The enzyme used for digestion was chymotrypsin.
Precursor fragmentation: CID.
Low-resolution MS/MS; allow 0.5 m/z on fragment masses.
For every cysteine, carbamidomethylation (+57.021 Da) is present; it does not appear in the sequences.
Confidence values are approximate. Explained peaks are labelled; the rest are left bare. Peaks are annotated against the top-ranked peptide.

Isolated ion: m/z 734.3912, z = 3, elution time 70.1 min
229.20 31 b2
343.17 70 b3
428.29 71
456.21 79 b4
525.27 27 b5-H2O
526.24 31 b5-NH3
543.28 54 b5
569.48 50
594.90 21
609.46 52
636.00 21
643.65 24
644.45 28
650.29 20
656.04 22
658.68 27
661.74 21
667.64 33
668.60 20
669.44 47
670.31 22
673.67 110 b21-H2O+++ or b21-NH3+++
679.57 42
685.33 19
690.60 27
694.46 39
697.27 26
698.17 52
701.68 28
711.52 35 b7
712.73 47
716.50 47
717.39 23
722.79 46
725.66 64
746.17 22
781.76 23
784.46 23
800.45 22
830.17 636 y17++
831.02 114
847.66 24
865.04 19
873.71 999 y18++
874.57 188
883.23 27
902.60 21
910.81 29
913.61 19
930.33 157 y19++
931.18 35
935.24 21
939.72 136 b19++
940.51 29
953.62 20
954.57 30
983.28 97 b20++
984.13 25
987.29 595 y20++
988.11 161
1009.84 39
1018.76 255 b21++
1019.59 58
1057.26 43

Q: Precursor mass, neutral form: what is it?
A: 2200.152 Da, found by subtracting 1.00728 from the m/z and multiplying the difference by 3.

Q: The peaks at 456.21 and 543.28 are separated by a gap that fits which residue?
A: A gap of 87.07 fits serine (S), residue mass 87.03.

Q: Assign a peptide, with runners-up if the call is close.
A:
1) VENISPAPGSEKSRAGIAISAF, 99%

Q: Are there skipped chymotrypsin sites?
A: Missed cleavages: none.

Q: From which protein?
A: FRAS1-related extracellular matrix protein 2 (FREM2, Q5SZK8), residues 1115 to 1136.